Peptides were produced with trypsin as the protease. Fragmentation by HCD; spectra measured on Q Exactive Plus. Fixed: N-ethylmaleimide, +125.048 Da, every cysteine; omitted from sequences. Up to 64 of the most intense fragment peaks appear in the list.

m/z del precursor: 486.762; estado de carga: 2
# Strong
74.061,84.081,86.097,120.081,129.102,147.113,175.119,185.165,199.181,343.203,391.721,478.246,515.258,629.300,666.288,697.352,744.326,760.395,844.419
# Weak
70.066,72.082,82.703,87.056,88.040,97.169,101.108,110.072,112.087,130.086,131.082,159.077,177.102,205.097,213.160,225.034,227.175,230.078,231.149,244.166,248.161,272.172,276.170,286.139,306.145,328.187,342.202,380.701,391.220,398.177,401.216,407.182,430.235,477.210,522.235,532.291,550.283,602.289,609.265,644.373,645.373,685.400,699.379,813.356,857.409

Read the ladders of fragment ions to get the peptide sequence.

The 2+ precursor at m/z 486.762 corresponds to a neutral mass of 971.509 Da.

y-ion series, C-terminus onward, starting at 19.018 (water plus a proton):
y1 147.113: +128.095 = K
y2 248.161: +101.048 = T
y(n) 550.283: +302.122 = a stretch of undetermined residues
y(n) 697.352: +147.069 = F
y(n) 844.419: +147.067 = F
Gap from the last y ion to MH+: 128.10 = K

Result: KFF[302.122]TK, incomplete where a mass is shown.

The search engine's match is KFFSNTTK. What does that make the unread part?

302.122 Da is SNT, whose residues add up to 302.123.
Its calculated mass is 971.508 Da, and the precursor gives 971.509.

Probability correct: 99%
Matched peaks: y1 (147.113), y2 (248.161), y5 (550.283), y6 (697.352), y7 (844.419), b2 (276.170), y1-H2O (129.102), y1-NH3 (130.086), a1 (101.108), precursor-NH3++ (478.246), imm(T) (74.061), imm(K-NH3) (84.081), imm(N) (87.056), imm(F) (120.081)